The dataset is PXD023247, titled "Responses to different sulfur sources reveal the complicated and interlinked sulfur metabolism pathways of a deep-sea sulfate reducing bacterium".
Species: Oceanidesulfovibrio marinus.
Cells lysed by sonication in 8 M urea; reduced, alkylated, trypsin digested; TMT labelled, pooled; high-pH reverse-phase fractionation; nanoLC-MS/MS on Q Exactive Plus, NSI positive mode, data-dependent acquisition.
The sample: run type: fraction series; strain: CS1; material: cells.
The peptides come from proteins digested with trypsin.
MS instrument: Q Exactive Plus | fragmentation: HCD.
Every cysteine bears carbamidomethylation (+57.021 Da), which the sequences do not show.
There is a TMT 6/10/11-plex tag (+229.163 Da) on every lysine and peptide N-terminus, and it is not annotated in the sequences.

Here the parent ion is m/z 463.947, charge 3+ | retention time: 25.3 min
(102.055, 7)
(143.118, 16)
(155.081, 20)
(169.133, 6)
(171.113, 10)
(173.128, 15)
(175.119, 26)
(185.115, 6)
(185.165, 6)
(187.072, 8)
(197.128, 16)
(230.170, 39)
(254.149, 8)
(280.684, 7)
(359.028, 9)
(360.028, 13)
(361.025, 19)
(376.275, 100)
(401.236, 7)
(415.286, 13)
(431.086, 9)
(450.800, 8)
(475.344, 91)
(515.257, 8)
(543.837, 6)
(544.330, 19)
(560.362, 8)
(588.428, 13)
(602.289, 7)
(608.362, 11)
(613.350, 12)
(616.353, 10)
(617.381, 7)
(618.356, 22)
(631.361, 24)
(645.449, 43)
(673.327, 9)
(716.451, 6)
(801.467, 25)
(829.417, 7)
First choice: LAEKWER
P(correct): 90%
PTMs: only the fixed ones; Formula: C58[13C]8H106N14[15N]2O16; Bonds covered: 3 of 6; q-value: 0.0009; From protein: ABC transporter substrate-binding protein (DQK91_19555, A0A6P1ZEQ2)
Marked peaks:
  102.055 immonium E
  175.119 y1
  230.170 whole tag
  450.800 b4^2
  543.837 b5^2
  608.362 b6^2